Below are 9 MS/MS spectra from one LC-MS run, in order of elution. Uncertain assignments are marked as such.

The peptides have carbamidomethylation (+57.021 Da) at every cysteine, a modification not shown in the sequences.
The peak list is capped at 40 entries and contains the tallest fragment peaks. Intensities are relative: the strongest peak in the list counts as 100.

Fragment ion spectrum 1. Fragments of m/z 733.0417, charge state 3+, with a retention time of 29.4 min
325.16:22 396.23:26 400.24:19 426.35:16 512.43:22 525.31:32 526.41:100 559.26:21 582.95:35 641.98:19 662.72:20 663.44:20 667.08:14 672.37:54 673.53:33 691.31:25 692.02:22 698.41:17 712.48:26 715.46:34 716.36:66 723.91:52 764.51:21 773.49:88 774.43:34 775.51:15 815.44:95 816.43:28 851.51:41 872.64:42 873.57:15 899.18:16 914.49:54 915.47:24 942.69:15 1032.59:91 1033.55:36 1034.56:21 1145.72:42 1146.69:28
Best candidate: RQDTQGEVHLCVTGGQAAIR with an M+1 precursor
ID confidence: 90%
Also possible: n/a
Theoretical neutral mass: 2195.0865 Da
Bond coverage: 8 of 19
Source protein: 6-phosphogluconolactonase (pgl, A0A9X5R363)
Ion assignments: 400.24 -> b3, 526.41 -> b9²⁺, 582.95 -> b10²⁺, 641.98 -> y12²⁺, 662.72 -> b11²⁺, 672.37 -> y7, 691.31 -> y13²⁺, 712.48 -> b12²⁺, 773.49 -> y8, 774.43 -> y8 13C, 815.44 -> b7, 816.43 -> b7 13C, 872.64 -> y9, 873.57 -> y9 13C, 899.18 -> y17²⁺, 914.49 -> b8, 915.47 -> b8 13C, 1032.59 -> y10, 1033.55 -> y10 13C, 1145.72 -> y11, 1146.69 -> y11 13C

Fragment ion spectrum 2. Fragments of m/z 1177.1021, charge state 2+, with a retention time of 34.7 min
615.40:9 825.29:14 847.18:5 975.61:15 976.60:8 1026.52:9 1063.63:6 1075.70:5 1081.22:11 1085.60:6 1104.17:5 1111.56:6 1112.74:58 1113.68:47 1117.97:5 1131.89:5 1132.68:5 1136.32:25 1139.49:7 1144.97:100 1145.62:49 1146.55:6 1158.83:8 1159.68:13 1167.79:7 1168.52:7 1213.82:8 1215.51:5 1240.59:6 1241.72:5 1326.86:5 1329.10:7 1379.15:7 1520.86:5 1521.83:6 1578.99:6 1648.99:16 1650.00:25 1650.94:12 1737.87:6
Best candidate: AIGM[Oxidation]SLDAGGHLTHGFRPNISGK with an M+1 precursor
ID confidence: 90%
Also possible: n/a
Theoretical neutral mass: 2351.1804 Da
Bond coverage: 7 of 22
Source protein: Serine hydroxymethyltransferase (glyA, U1FBK2)
Ion assignments: 615.40 -> y6, 825.29 -> y16²⁺, 975.61 -> y9, 976.60 -> y9 13C, 1026.52 -> b11, 1111.56 -> a12, 1112.74 -> y10, 1113.68 -> y10 13C, 1139.49 -> b12, 1167.79 -> precursor-H2O²⁺, 1213.82 -> y11, 1240.59 -> b13, 1241.72 -> b13 13C, 1326.86 -> y12, 1520.86 -> y14, 1648.99 -> y16, 1737.87 -> b17

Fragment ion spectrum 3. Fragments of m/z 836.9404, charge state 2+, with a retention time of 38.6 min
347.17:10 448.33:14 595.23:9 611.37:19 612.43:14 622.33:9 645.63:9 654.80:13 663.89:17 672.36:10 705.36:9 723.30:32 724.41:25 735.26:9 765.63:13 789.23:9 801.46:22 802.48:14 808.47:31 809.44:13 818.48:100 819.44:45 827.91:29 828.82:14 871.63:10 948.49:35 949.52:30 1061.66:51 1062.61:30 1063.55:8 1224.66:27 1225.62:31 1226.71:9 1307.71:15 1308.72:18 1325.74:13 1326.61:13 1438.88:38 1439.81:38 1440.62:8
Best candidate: RTQTNAEFLYTISK with an M+1 precursor
ID confidence: 99%
Also possible: n/a
Theoretical neutral mass: 1670.8628 Da
Bond coverage: 7 of 13
Source protein: Transcription termination factor Rho (rho, U1FFI1)
Ion assignments: 347.17 -> y3, 448.33 -> y4, 611.37 -> y5, 672.36 -> b6, 801.46 -> b7, 802.48 -> b7 13C, 871.63 -> y7, 948.49 -> b8, 1061.66 -> b9, 1062.61 -> b9 13C, 1224.66 -> b10, 1307.71 -> b11-H2O, 1308.72 -> b11-NH3, 1325.74 -> b11, 1326.61 -> b11 13C, 1438.88 -> b12, 1439.81 -> b12 13C

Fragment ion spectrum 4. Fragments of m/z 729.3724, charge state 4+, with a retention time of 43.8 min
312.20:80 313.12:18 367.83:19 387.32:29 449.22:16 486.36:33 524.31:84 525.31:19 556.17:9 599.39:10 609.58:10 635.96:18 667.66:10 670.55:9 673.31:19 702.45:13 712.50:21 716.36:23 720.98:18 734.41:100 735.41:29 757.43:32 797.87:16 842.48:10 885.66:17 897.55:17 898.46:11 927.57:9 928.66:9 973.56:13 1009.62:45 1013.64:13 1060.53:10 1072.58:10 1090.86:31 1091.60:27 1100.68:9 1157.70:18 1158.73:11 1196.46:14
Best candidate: DRFVTALKEEHQVGSGVYYPIPN[Deamidated]HR with an M+1 precursor
ID confidence: 70%
Also possible: DR[Deamidated]FVTALKEEHQVGSGVYYPIPN[Deamidated]HR [10%]; DRFVTALKEEHQ[Deamidated]VGSGVYYPIPN[Deamidated]HR [10%]
Ion assignments for the first candidate: 312.20 -> y2, 367.83 -> y6²⁺, 449.22 -> y7²⁺, 524.31 -> y4, 525.31 -> y4 13C, 673.31 -> b6-NH3 or b18³⁺, 716.36 -> y6-H2O, 734.41 -> y6, 735.41 -> y6 13C, 897.55 -> y7, 898.46 -> y7 13C, 927.57 -> y16²⁺ or b17²⁺, 1060.53 -> y8 or b9, 1090.86 -> b19²⁺

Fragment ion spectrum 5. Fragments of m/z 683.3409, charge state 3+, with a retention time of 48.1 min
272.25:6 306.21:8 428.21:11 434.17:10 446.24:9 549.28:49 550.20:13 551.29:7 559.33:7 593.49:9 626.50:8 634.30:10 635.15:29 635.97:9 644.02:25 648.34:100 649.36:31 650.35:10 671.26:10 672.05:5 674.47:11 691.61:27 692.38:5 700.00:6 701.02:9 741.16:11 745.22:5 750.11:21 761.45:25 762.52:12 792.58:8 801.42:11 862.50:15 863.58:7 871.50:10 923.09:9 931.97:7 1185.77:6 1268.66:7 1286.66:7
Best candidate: SGTTVLMATHDATIVDQMR with an M+1 precursor
ID confidence: 99%
Also possible: n/a
Theoretical neutral mass: 2045.9874 Da
Bond coverage: 6 of 18
Source protein: Cell division ATP-binding protein FtsE (ftsE, U1F1J7)
Ion assignments: 306.21 -> y2, 428.21 -> b5-H2O, 434.17 -> y3, 446.24 -> b5, 549.28 -> y4, 550.20 -> y4 13C, 559.33 -> b6, 593.49 -> y10²⁺ or b12²⁺, 644.02 -> y11²⁺ or b13²⁺, 648.34 -> y5, 649.36 -> y5 13C, 691.61 -> b14-H2O²⁺, 741.16 -> b15-H2O²⁺, 745.22 -> y13²⁺, 750.11 -> b15²⁺, 761.45 -> y6 or b8, 792.58 -> y14-H2O²⁺, 801.42 -> y14²⁺, 862.50 -> y7 or b9, 871.50 -> b17²⁺

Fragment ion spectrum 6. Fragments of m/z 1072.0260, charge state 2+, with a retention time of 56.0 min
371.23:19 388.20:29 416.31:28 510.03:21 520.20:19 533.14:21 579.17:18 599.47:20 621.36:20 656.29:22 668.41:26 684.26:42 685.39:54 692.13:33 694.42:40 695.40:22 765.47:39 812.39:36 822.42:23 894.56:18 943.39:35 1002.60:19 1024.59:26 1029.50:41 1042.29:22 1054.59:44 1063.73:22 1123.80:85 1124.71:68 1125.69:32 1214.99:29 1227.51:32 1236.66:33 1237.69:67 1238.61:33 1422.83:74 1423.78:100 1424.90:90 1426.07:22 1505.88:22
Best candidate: SESESTVWLTQEAYDKLR with an M+1 precursor
ID confidence: 95%
Also possible: n/a
Theoretical neutral mass: 2141.0277 Da
Bond coverage: 9 of 17
Source protein: Transcription elongation factor GreA (greA, U1F9G1)
Ion assignments: 416.31 -> y3, 520.20 -> b5, 621.36 -> b6, 694.42 -> y5, 695.40 -> y5 13C, 765.47 -> y6, 812.39 -> y13²⁺, 894.56 -> y7, 1123.80 -> y9, 1124.71 -> y9 13C, 1236.66 -> y10, 1422.83 -> y11

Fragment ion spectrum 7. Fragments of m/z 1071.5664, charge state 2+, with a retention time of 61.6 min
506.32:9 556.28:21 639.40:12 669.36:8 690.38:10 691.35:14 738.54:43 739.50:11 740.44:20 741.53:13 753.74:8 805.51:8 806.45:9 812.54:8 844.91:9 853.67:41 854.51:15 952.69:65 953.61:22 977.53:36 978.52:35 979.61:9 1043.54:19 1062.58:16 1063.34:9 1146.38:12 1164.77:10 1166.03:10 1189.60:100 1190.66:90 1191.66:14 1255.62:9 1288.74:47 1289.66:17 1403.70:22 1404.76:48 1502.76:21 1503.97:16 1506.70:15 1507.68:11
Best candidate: LVALNKVDVPDGDDLAEMVK with an M+1 precursor
ID confidence: 90%
Also possible: n/a
Theoretical neutral mass: 2140.1086 Da
Bond coverage: 8 of 19
Ion assignments: 506.32 -> y4, 639.40 -> b6, 690.38 -> y6, 738.54 -> b7, 739.50 -> b7 13C, 805.51 -> y7, 853.67 -> b8, 854.51 -> b8 13C, 952.69 -> b9, 953.61 -> b9 13C, 977.53 -> y9, 1164.77 -> b11, 1189.60 -> y11, 1190.66 -> y11 13C, 1288.74 -> y12, 1289.66 -> y12 13C, 1403.70 -> y13, 1502.76 -> y14

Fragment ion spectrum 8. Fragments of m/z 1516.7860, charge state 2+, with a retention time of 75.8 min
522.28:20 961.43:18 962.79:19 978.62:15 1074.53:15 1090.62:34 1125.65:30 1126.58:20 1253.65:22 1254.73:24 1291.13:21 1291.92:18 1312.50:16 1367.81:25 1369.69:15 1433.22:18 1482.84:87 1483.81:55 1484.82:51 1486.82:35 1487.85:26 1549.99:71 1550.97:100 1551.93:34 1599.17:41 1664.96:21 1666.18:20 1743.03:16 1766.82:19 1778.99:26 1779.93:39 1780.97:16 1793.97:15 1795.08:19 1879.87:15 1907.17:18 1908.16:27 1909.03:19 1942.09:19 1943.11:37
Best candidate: GHDVIPSASLLYNDPTLLFVNAGM[Oxidation]VPFK with an M+1 precursor
ID confidence: 85%
Also possible: n/a
Theoretical neutral mass: 3030.5525 Da
Bond coverage: 10 of 27
Source protein: Alanine--tRNA ligase (alaS, U1F2J0)
Ion assignments: 522.28 -> b5, 962.79 -> y17-H2O²⁺, 978.62 -> y9, 1090.62 -> b11, 1125.65 -> y10, 1126.58 -> y10 13C, 1253.65 -> b12, 1312.50 -> y24²⁺, 1367.81 -> b13, 1369.69 -> b26²⁺, 1482.84 -> b14, 1483.81 -> b14 13C, 1549.99 -> y14, 1664.96 -> y15, 1778.99 -> y16, 1793.97 -> b17, 1795.08 -> b17 13C, 1907.17 -> b18, 1942.09 -> y17

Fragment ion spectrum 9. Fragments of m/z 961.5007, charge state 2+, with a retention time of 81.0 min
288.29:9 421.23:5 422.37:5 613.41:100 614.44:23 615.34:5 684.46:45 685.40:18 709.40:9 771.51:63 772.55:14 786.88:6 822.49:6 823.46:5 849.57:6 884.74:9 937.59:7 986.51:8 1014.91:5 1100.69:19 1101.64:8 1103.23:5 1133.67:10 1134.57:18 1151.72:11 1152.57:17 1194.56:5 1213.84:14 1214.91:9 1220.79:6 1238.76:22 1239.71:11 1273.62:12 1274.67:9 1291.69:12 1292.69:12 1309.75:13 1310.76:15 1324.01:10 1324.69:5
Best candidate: GEFDFILN[Deamidated]TISAPIDLR
ID confidence: 95%
Also possible: n/a
Theoretical neutral mass: 1920.9833 Da
Bond coverage: 8 of 16
Source protein: alcohol dehydrogenase (NADP(+)) (L860_04660, A0A9X5LUL4)
Ion assignments: 288.29 -> y2, 421.23 -> a4, 613.41 -> y5, 614.44 -> y5 13C, 684.46 -> y6, 685.40 -> y6 13C, 709.40 -> b6, 771.51 -> y7, 772.55 -> y7 13C, 822.49 -> b7, 884.74 -> y8, 937.59 -> b8, 1100.69 -> y10, 1101.64 -> y10 13C, 1133.67 -> b10-H2O, 1134.57 -> b10-NH3, 1151.72 -> b10, 1213.84 -> y11, 1214.91 -> y11 13C, 1220.79 -> b11-H2O, 1238.76 -> b11, 1239.71 -> b11 13C, 1291.69 -> b12-H2O, 1309.75 -> b12

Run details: The sample was obtained from Cutibacterium granulosum DSM 20700. Peptides were produced with trypsin as the protease. Instrument: Orbitrap Fusion Lumos; fragmentation: CID. Expect fragment mass errors of up to 0.5 m/z.